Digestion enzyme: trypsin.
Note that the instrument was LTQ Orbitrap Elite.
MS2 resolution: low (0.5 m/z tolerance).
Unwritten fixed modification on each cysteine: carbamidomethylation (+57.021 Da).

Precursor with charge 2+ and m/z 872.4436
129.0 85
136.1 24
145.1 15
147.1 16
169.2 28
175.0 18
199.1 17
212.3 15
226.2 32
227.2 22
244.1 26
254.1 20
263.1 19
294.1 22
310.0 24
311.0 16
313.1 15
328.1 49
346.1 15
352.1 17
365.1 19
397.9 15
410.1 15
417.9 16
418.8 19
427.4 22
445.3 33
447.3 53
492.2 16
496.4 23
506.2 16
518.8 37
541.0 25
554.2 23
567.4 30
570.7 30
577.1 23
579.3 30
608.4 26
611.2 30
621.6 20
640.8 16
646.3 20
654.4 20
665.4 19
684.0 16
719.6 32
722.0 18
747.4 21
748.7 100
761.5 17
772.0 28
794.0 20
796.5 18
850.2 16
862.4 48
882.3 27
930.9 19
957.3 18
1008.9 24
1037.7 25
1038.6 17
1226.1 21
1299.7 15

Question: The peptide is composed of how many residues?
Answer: 15 amino acid residues.

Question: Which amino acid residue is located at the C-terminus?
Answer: K (lysine).

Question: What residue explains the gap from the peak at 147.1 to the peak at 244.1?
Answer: They sit 97.0 apart, and that matches proline (P) (residue mass 97.1).

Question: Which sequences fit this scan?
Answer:
1. SNKDYVYLTEISSPK - 0.99

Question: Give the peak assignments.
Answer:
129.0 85 y1-H2O
136.1 24 immonium Y
145.1 15 ?
147.1 16 y1
169.2 28 ?
175.0 18 ?
199.1 17 ?
212.3 15 ?
226.2 32 y2-H2O
227.2 22 ?
244.1 26 y2
254.1 20 ?
263.1 19 ?
294.1 22 ?
310.0 24 ?
311.0 16 ?
313.1 15 ?
328.1 49 ?
346.1 15 ?
352.1 17 ?
365.1 19 ?
397.9 15 ?
410.1 15 ?
417.9 16 ?
418.8 19 ?
427.4 22 ?
445.3 33 b4
447.3 53 ?
492.2 16 ?
496.4 23 ?
506.2 16 ?
518.8 37 ?
541.0 25 ?
554.2 23 ?
567.4 30 ?
570.7 30 ?
577.1 23 ?
579.3 30 ?
608.4 26 b5
611.2 30 ?
621.6 20 ?
640.8 16 ?
646.3 20 ?
654.4 20 ?
665.4 19 ?
684.0 16 ?
719.6 32 ?
722.0 18 ?
747.4 21 ?
748.7 100 ?
761.5 17 y7
772.0 28 y13^2
794.0 20 ?
796.5 18 ?
850.2 16 ?
862.4 48 ?
882.3 27 ?
930.9 19 ?
957.3 18 ?
1008.9 24 ?
1037.7 25 y9
1038.6 17 y9+i
1226.1 21 ?
1299.7 15 y11

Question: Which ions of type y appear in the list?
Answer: y1, y2, y7, y9, y11 and y13.